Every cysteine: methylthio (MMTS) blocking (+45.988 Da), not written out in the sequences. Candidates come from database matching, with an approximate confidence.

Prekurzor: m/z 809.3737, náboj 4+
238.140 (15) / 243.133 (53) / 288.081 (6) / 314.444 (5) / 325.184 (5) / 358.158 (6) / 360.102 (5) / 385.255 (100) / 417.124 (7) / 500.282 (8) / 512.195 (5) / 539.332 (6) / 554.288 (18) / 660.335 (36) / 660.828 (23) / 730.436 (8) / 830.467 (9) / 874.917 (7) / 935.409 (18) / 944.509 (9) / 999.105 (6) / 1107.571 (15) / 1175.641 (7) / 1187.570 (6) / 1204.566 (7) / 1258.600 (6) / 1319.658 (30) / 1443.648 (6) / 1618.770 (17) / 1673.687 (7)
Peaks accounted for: 385.255 [y3 +PLR], 500.282 [y4 +D], 830.467 [y7 +TTK], 944.509 [y8 +N], 1107.571 [y9 +Y], 554.288 [y9^2+], 1319.658 [y11 +PD], 660.335 [y11^2+], 1618.770 [y14 +PSD], 1187.570 [y20^2+], 243.133 [b2 +LE], 358.158 [b3 +D], 512.195 [b5-H2O], 288.081 [int(DDG)], 360.102 [int(EDD)], 417.124 [int(EDDG)]
Hits:
1. LEDDGETTGFFFKEPSDPDYNTTKDPLR [strong, 90%]
Mass error: -0.6 ppm
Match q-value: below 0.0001
Species: Saccharomyces cerevisiae
Observed mass: 3233.466 Da
Stretches of unproven order: L1-E2, D4-T8, G9-E14, P15-D17, P18-D19, T22-K24, P26-R28

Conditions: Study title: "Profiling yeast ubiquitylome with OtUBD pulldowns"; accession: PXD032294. Species of origin: Saccharomyces cerevisiae. Conditions of this sample: material: whole cell lysate, affinity pulldown eluate; medium: YPD; time: mid-exponential phase. Proteins were digested with trypsin. Instrument: Q Exactive.